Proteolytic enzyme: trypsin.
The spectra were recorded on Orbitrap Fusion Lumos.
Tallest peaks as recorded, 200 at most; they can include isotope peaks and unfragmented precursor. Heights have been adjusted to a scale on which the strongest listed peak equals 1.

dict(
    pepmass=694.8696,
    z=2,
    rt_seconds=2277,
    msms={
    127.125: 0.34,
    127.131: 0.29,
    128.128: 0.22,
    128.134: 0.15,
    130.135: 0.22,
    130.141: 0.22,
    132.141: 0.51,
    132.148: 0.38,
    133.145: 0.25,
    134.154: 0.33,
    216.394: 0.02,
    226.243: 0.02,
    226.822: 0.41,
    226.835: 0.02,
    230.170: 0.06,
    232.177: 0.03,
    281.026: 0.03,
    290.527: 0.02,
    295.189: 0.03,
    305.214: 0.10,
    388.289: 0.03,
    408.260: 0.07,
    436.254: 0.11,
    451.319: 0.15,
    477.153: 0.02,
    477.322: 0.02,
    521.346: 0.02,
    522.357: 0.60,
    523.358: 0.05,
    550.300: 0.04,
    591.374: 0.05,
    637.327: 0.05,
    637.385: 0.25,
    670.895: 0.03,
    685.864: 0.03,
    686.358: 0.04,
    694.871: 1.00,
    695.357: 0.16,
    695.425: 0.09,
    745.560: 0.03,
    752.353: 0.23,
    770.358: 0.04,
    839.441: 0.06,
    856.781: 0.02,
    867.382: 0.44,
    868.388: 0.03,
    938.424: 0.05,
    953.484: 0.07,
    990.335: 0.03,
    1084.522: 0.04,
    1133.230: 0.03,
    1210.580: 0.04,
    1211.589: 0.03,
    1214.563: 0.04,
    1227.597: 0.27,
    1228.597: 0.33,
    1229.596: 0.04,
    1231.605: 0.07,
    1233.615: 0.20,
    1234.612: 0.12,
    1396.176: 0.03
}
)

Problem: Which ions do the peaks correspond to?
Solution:
y1 +K(tmtpro): 451.319
y2 +A: 522.357
y3 +N(deam): 637.385
y5 +SD: 839.441
y6 +N: 953.484
b1 +(tmtpro)-M: 436.254
b2 +N: 550.300
b3 +S: 637.327
b4 +D: 752.353
b5 +N(deam): 867.382
b6 +A: 938.424
a1: 408.260
parent-H2O++: 685.864
parent-NH3++: 686.358
parent++: 694.871
whole tag: 305.214
reporter ion: 127.125
reporter ion: 127.131
reporter ion: 128.128
reporter ion: 128.134
reporter ion: 130.135
reporter ion: 130.141
reporter ion: 132.141
reporter ion: 132.148
reporter ion: 133.145
reporter ion: 134.154
y2 M+1: 523.358
b5 M+1: 868.388

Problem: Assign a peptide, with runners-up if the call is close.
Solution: (tmtpro)-MNSDN(deam)AK(tmtpro)
ID confidence: confident

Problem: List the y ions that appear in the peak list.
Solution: y1, y2, y3, y5 and y6.